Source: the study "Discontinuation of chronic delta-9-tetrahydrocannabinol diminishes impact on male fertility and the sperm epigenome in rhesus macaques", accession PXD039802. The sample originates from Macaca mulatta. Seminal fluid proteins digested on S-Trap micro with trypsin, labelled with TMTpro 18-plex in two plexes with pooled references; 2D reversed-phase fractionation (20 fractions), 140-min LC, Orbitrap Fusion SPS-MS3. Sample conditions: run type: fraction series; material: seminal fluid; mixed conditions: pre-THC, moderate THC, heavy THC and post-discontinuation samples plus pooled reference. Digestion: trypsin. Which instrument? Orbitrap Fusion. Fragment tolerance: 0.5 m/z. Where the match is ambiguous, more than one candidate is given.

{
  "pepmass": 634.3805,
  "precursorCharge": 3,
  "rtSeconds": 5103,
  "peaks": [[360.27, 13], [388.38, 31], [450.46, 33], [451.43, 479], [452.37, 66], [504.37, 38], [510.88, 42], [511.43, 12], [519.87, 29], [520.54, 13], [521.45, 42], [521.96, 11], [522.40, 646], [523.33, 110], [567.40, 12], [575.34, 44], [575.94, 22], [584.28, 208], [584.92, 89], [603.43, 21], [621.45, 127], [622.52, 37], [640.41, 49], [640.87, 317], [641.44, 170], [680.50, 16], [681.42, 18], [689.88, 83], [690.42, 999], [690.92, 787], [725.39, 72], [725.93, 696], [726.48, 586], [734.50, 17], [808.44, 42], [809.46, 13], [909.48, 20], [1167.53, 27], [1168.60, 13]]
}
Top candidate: (tmtpro)-YVLQTEELVAK(tmtpro), very high
Modifications: a TMTpro tag on the N-terminus and a TMTpro tag on K11 | Theoretical neutral mass: 1900.1167 Da | Share of listed intensity explained: 66% | Bonds covered: 9 of 10 | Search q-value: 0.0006 | Observed mass: 1900.120 Da | Cleavage: one end was not made by the enzyme
Fragment assignments: 451.43 (y1); 452.37 (y1 isotope); 504.37 (y2-H2O); 510.88 (b6-H2O²⁺); 519.87 (b6²⁺); 522.40 (y2); 523.33 (y2 isotope); 567.40 (b2); 575.34 (b7-H2O²⁺); 584.28 (b7²⁺); 603.43 (y3-H2O); 621.45 (y3); 622.52 (y3 isotope); 640.87 (b8²⁺); 680.50 (b3); 690.42 (b9²⁺); 725.93 (b10²⁺); 808.44 (b4); 809.46 (b4 isotope); 909.48 (b5); 1167.53 (b7); 1168.60 (b7 isotope)